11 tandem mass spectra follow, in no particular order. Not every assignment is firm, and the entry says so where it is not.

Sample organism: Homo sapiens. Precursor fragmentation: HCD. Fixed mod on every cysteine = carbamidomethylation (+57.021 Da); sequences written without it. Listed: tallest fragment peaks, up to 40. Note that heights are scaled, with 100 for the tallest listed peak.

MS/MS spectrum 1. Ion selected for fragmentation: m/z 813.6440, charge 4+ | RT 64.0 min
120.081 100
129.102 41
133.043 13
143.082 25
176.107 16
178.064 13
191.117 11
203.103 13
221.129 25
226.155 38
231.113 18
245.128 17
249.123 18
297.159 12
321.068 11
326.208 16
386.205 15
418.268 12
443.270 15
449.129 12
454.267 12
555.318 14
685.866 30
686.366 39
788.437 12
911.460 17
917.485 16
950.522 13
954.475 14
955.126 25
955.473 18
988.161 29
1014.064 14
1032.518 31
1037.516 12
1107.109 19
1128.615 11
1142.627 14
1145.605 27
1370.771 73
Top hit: AAFTECCQAADKAACLLPKLDELRDEGKA
How sure: 90%
Other contenders: nothing close
Labelled peaks:
120.081 100 immonium F
129.102 41 ?
133.043 13 ?
143.082 25 b2
176.107 16 ?
178.064 13 ?
191.117 11 ?
203.103 13 ?
221.129 25 ?
226.155 38 ?
231.113 18 ?
245.128 17 ?
249.123 18 ?
297.159 12 ?
321.068 11 ?
326.208 16 ?
386.205 15 y4-H2O
418.268 12 ?
443.270 15 ?
449.129 12 ?
454.267 12 ?
555.318 14 ?
685.866 30 y12 2+
686.366 39 y12 2+ iso1
788.437 12 y7
911.460 17 y24 3+
917.485 16 y8
950.522 13 ?
954.475 14 y25 3+
955.126 25 ?
955.473 18 ?
988.161 29 y26 3+
1014.064 14 y18 2+
1032.518 31 y9
1037.516 12 ?
1107.109 19 y20 2+
1128.615 11 ?
1142.627 14 y21 2+
1145.605 27 y10
1370.771 73 y12

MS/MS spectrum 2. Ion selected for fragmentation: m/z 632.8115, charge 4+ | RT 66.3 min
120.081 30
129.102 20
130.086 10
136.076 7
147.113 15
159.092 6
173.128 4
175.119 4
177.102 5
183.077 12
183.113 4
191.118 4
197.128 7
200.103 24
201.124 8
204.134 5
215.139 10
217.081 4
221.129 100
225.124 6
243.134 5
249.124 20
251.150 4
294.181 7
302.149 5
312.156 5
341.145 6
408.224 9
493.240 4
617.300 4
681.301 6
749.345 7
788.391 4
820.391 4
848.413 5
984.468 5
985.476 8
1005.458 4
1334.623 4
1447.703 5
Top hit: TFAQLSELHCDKLHVDPENFK
How sure: 90%
Other contenders: nothing close
Labelled peaks:
120.081 30 immonium F
129.102 20 y1-H2O
130.086 10 y1-NH3
136.076 7 ?
147.113 15 y1
159.092 6 ?
173.128 4 int(LS-CO)
175.119 4 ?
177.102 5 ?
183.077 12 ?
183.113 4 int(LS-H2O)
191.118 4 ?
197.128 7 ?
200.103 24 int(AQ)
201.124 8 int(LS)
204.134 5 ?
215.139 10 int(EL-CO)
217.081 4 int(SE)
221.129 100 a2
225.124 6 int(EL-H2O)
243.134 5 int(EL)
249.124 20 b2
251.150 4 int(LH)
294.181 7 y2
302.149 5 b3-H2O
312.156 5 int(VDP)
341.145 6 int(PEN)
408.224 9 y3
493.240 4 y8 2+
617.300 4 y5-NH3
681.301 6 ?
749.345 7 y6
788.391 4 ?
820.391 4 ?
848.413 5 y7
984.468 5 y16 2+
985.476 8 y8
1005.458 4 ?
1334.623 4 ?
1447.703 5 ?

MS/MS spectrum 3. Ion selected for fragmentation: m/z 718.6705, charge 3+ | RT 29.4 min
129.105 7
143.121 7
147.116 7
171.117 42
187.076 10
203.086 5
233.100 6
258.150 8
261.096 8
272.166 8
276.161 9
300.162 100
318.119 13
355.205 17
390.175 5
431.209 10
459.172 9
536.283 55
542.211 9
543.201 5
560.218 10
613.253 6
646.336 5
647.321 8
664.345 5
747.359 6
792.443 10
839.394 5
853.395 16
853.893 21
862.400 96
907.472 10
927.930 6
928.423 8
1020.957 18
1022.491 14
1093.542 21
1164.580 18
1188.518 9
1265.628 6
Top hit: LGEMWSEQSAKDKQPYEQ
How sure: 60%
Other contenders: nothing close
Labelled peaks:
129.105 7 ?
143.121 7 ?
147.116 7 ?
171.117 42 ?
187.076 10 ?
203.086 5 ?
233.100 6 ?
258.150 8 ?
261.096 8 ?
272.166 8 ?
276.161 9 ?
300.162 100 ?
318.119 13 ?
355.205 17 ?
390.175 5 ?
431.209 10 ?
459.172 9 ?
536.283 55 ?
542.211 9 ?
543.201 5 ?
560.218 10 ?
613.253 6 ?
646.336 5 ?
647.321 8 ?
664.345 5 ?
747.359 6 ?
792.443 10 ?
839.394 5 ?
853.395 16 y14-H2O 2+
853.893 21 y14-NH3 2+
862.400 96 y14 2+
907.472 10 ?
927.930 6 y15 2+
928.423 8 ?
1020.957 18 y17 2+
1022.491 14 ?
1093.542 21 ?
1164.580 18 ?
1188.518 9 ?
1265.628 6 ?

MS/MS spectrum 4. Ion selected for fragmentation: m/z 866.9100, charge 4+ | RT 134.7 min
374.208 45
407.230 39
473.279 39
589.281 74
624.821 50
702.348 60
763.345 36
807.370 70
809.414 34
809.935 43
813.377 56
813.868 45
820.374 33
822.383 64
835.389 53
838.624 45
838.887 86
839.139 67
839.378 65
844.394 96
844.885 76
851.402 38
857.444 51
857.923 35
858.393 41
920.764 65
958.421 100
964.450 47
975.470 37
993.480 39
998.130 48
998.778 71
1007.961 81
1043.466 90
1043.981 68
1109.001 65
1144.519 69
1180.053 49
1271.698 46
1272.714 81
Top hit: LPYVTMGSGSLAAMAVFEDKFRPDM(+15.99)EEEEAK
How sure: 90%
Other contenders: nothing close
Labelled peaks:
374.208 45 b3
407.230 39 ?
473.279 39 b4
589.281 74 ?
624.821 50 ?
702.348 60 ?
763.345 36 y19 3+
807.370 70 ?
809.414 34 ?
809.935 43 ?
813.377 56 ?
813.868 45 ?
820.374 33 y13 2+
822.383 64 ?
835.389 53 ?
838.624 45 ?
838.887 86 ?
839.139 67 ?
839.378 65 ?
844.394 96 ?
844.885 76 ?
851.402 38 ?
857.444 51 ?
857.923 35 ?
858.393 41 ?
920.764 65 y25 3+
958.421 100 y15 2+
964.450 47 y26 3+
975.470 37 b10-H2O
993.480 39 b10
998.130 48 y27 3+
998.778 71 ?
1007.961 81 y16 2+
1043.466 90 y17 2+
1043.981 68 ?
1109.001 65 y18 2+
1144.519 69 y19 2+
1180.053 49 y20 2+
1271.698 46 ?
1272.714 81 ?

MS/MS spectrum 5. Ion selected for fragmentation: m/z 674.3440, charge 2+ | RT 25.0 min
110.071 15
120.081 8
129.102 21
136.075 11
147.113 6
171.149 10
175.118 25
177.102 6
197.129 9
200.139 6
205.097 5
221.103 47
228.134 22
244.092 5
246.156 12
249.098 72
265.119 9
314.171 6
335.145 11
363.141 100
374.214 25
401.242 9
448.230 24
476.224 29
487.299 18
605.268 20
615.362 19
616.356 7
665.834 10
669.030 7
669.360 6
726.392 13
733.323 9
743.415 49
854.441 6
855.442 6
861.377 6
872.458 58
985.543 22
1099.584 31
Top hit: (-17.03)-QHNLEQQIQAR
How sure: 99%
Other contenders: nothing close
Labelled peaks:
110.071 15 immonium H
120.081 8 ?
129.102 21 ?
136.075 11 ?
147.113 6 ?
171.149 10 ?
175.118 25 y1
177.102 6 ?
197.129 9 ?
200.139 6 int(NL-CO)
205.097 5 ?
221.103 47 a2
228.134 22 int(NL)
244.092 5 ?
246.156 12 y2
249.098 72 b2
265.119 9 ?
314.171 6 ?
335.145 11 a3
363.141 100 b3
374.214 25 y3
401.242 9 ?
448.230 24 a4
476.224 29 b4
487.299 18 y4
605.268 20 b5
615.362 19 y5
616.356 7 ?
665.834 10 prec-NH3 2+
669.030 7 ?
669.360 6 ?
726.392 13 y6-NH3
733.323 9 b6
743.415 49 y6
854.441 6 y7-H2O
855.442 6 y7-H2O iso1
861.377 6 b7
872.458 58 y7
985.543 22 y8
1099.584 31 y9

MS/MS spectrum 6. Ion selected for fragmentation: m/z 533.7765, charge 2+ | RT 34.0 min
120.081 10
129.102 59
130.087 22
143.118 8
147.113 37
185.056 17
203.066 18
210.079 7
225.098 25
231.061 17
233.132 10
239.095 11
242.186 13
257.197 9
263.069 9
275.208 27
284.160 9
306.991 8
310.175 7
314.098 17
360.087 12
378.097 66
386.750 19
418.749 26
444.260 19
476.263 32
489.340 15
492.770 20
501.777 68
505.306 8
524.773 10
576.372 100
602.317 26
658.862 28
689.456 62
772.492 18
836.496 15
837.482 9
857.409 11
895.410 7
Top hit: DDM(+15.99)ISTLKK
How sure: 99%
Other contenders: nothing close
Labelled peaks:
120.081 10 ?
129.102 59 y1-H2O
130.087 22 y1-NH3
143.118 8 ?
147.113 37 y1
185.056 17 ?
203.066 18 a2
210.079 7 ?
225.098 25 ?
231.061 17 b2
233.132 10 ?
239.095 11 ?
242.186 13 int(LK)
257.197 9 y2-H2O
263.069 9 int(DM(+15.99))
275.208 27 y2
284.160 9 ?
306.991 8 ?
310.175 7 ?
314.098 17 b3-CH4SO
360.087 12 b3-H2O
378.097 66 b3
386.750 19 y7-CH4SO 2+
418.749 26 y7 2+
444.260 19 ?
476.263 32 y8 2+
489.340 15 y4
492.770 20 ?
501.777 68 prec-CH4SO 2+
505.306 8 ?
524.773 10 prec-H2O 2+
576.372 100 y5
602.317 26 ?
658.862 28 ?
689.456 62 y6
772.492 18 y7-CH4SO
836.496 15 y7
837.482 9 ?
857.409 11 ?
895.410 7 ?

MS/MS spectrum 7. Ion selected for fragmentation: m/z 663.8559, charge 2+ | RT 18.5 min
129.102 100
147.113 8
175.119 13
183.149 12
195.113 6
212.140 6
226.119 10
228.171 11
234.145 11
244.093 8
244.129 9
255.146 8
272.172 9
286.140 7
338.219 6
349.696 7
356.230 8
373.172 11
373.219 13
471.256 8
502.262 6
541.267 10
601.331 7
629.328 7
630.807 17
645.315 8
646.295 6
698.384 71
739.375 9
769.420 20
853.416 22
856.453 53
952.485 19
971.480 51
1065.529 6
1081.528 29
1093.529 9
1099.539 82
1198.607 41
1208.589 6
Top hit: KVQDSAPVETPR
How sure: 99%
Other contenders: nothing close
Labelled peaks:
129.102 100 ?
147.113 8 ?
175.119 13 y1
183.149 12 ?
195.113 6 ?
212.140 6 ?
226.119 10 ?
228.171 11 b2
234.145 11 ?
244.093 8 int(QD)
244.129 9 ?
255.146 8 y2-NH3
272.172 9 y2
286.140 7 ?
338.219 6 b3-H2O
349.696 7 y6 2+
356.230 8 b3
373.172 11 ?
373.219 13 y3
471.256 8 b4
502.262 6 y4
541.267 10 b5-NH3
601.331 7 y5
629.328 7 b6
630.807 17 ?
645.315 8 ?
646.295 6 ?
698.384 71 y6
739.375 9 ?
769.420 20 y7
853.416 22 ?
856.453 53 y8
952.485 19 ?
971.480 51 y9
1065.529 6 ?
1081.528 29 y10-H2O
1093.529 9 ?
1099.539 82 y10
1198.607 41 y11
1208.589 6 ?

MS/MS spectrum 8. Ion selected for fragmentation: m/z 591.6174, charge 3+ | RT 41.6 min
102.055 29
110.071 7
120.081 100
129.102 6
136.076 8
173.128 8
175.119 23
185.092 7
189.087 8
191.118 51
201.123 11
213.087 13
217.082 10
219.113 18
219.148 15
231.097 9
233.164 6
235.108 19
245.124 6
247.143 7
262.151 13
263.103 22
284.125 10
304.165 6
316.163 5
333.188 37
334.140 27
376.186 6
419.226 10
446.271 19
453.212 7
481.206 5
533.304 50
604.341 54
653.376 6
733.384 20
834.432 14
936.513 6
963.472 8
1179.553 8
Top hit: AFDFLSEETEASLASR
How sure: 99%
Other contenders: nothing close
Labelled peaks:
102.055 29 immonium E
110.071 7 ?
120.081 100 immonium F
129.102 6 ?
136.076 8 ?
173.128 8 int(LS-CO)
175.119 23 y1
185.092 7 ?
189.087 8 int(SE-CO)
191.118 51 a2
201.123 11 int(LS)
213.087 13 int(ET-H2O)
217.082 10 int(SE)
219.113 18 b2
219.148 15 ?
231.097 9 int(ET)
233.164 6 ?
235.108 19 int(FD-CO)
245.124 6 y2-NH3
247.143 7 ?
262.151 13 y2
263.103 22 int(FD)
284.125 10 ?
304.165 6 ?
316.163 5 y3-NH3
333.188 37 y3
334.140 27 b3
376.186 6 int(DFL)
419.226 10 ?
446.271 19 y4
453.212 7 a4
481.206 5 b4
533.304 50 y5
604.341 54 y6
653.376 6 ?
733.384 20 y7
834.432 14 y8
936.513 6 ?
963.472 8 y9
1179.553 8 y11

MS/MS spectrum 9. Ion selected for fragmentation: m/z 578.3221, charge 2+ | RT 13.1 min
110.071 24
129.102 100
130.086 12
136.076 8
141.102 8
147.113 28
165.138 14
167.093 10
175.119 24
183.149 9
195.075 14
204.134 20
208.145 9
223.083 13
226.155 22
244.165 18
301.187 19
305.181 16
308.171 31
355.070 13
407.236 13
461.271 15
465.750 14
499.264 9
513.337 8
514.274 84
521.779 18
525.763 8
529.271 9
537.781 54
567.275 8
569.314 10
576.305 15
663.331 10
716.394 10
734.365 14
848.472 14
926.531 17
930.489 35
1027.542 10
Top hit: KPPVASN(+0.98)GVTGK
How sure: 99%
Other contenders: nothing close
Labelled peaks:
110.071 24 ?
129.102 100 y1-H2O
130.086 12 y1-NH3
136.076 8 ?
141.102 8 ?
147.113 28 y1
165.138 14 ?
167.093 10 ?
175.119 24 ?
183.149 9 ?
195.075 14 ?
204.134 20 y2
208.145 9 b2-H2O
223.083 13 ?
226.155 22 b2
244.165 18 ?
301.187 19 ?
305.181 16 y3
308.171 31 ?
355.070 13 ?
407.236 13 ?
461.271 15 y5
465.750 14 y10 2+
499.264 9 ?
513.337 8 ?
514.274 84 y11 2+
521.779 18 ?
525.763 8 ?
529.271 9 ?
537.781 54 ?
567.275 8 int(PPVASN(+0.98))
569.314 10 prec-H2O 2+
576.305 15 ?
663.331 10 y7
716.394 10 ?
734.365 14 y8
848.472 14 ?
926.531 17 ?
930.489 35 y10
1027.542 10 y11

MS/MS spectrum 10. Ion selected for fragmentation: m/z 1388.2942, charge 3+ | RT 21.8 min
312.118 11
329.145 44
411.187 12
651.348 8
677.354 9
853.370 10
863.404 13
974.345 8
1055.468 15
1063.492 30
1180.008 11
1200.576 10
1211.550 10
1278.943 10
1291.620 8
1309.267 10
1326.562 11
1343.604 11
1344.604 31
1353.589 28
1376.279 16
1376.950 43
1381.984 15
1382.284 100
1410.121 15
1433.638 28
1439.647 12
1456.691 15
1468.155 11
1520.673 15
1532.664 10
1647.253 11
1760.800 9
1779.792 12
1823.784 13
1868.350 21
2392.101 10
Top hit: QAEVANQETKEDLPAENGETKTEESPASDEAGEKEAKSD picked at isotope +1
How sure: 50%
Other contenders: QAEVANQETKEDLPAEN(+0.98)GETKTEESPASDEAGEKEAKSD - 10%
Labelled peaks, taking the likeliest candidate:
312.118 11 b3-NH3
329.145 44 b3
411.187 12 b4-NH3
651.348 8 ?
677.354 9 y6
853.370 10 b8-NH3
863.404 13 y8
974.345 8 ?
1055.468 15 ?
1063.492 30 y10
1180.008 11 ?
1200.576 10 ?
1211.550 10 b11-NH3
1278.943 10 ?
1291.620 8 ?
1309.267 10 ?
1326.562 11 b12-NH3
1343.604 11 b12
1344.604 31 y26-H2O 2+
1353.589 28 y26 2+
1376.279 16 ?
1376.950 43 ?
1381.984 15 ?
1382.284 100 prec-NH3 3+
1410.121 15 y27 2+
1433.638 28 y14
1439.647 12 b13-NH3
1456.691 15 b13
1468.155 11 ?
1520.673 15 y15
1532.664 10 ?
1647.253 11 ?
1760.800 9 ?
1779.792 12 ?
1823.784 13 y34-NH3 2+
1868.350 21 ?
2392.101 10 ?

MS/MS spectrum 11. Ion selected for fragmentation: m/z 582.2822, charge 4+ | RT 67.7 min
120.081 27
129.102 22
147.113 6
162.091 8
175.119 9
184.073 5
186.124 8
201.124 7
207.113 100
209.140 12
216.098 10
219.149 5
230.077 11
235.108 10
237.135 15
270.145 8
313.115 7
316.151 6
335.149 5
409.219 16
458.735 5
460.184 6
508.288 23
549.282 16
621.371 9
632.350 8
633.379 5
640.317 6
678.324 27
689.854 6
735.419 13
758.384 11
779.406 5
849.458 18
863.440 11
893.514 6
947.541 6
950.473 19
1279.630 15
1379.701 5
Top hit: SFNDTFVHVTDLSGKETICR
How sure: 99%
Other contenders: nothing close
Labelled peaks:
120.081 27 immonium F
129.102 22 ?
147.113 6 ?
162.091 8 ?
175.119 9 y1
184.073 5 ?
186.124 8 int(GK)
201.124 7 int(VT)
207.113 100 a2
209.140 12 int(VH-CO)
216.098 10 ?
219.149 5 ?
230.077 11 int(ND)
235.108 10 b2
237.135 15 int(VH)
270.145 8 ?
313.115 7 ?
316.151 6 ?
335.149 5 y2
409.219 16 ?
458.735 5 ?
460.184 6 ?
508.288 23 ?
549.282 16 y4
621.371 9 ?
632.350 8 ?
633.379 5 ?
640.317 6 y11 2+
678.324 27 y5
689.854 6 y12 2+
735.419 13 ?
758.384 11 y13 2+
779.406 5 ?
849.458 18 ?
863.440 11 y7
893.514 6 ?
947.541 6 ?
950.473 19 y8
1279.630 15 y11
1379.701 5 ?
Probable second peptide in the scan: SDLNNLVFSR/2 at m/z 582.80, with b3 316.151, y3 409.219, y4 508.288, y5 621.371, y6 735.419, y7 849.458